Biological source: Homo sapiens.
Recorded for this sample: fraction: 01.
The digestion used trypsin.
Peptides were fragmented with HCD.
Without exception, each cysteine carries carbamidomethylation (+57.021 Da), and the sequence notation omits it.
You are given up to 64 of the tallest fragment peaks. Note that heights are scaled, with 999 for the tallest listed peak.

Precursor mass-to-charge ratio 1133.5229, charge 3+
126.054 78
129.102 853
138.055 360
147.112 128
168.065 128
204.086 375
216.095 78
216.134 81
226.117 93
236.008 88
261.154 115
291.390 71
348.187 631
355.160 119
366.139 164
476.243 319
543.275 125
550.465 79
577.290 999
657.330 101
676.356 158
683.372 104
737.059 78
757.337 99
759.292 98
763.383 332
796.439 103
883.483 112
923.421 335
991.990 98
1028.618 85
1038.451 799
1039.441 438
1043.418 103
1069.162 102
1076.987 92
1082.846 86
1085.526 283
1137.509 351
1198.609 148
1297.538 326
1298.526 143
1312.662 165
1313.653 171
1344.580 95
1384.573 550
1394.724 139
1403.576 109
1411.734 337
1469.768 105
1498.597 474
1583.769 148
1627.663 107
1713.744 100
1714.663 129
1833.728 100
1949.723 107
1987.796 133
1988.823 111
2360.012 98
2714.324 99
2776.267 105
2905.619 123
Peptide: ISKPQELSSDLNVGDTSQNSCVDCSVTQSNK with an M+1 precursor
Match confidence: 85%
Mods: only the fixed ones
Calculated mass: 3396.5409 Da
Share of listed intensity explained: 65%
Protein: Tyrosine-protein phosphatase non-receptor type 12 (PTPN12, Q05209)
Precursor neutral mass: 3397.547 Da (M+1 peak)
Order not shown by the fragments: I1-E6, S9-D10, G14-D15, T16-Q18
Explained peaks:
- 129.102: y1-H2O
- 147.112: y1
- 216.095: int SQ
- 216.134: int SK
- 226.117: int PQ
- 261.154: y2
- 348.187: y3
- 355.160: int PQE
- 476.243: y4
- 543.275: b10^2
- 577.290: y5
- 676.356: y6
- 683.372: b6
- 763.383: y7
- 796.439: b7
- 883.483: b8
- 923.421: y8
- 1038.451: y9
- 1085.526: b10
- 1137.509: y10
- 1198.609: b11
- 1297.538: y11
- 1312.662: b12
- 1384.573: y12
- 1394.724: b13-NH3
- 1411.734: b13
- 1498.597: y13
- 1583.769: b15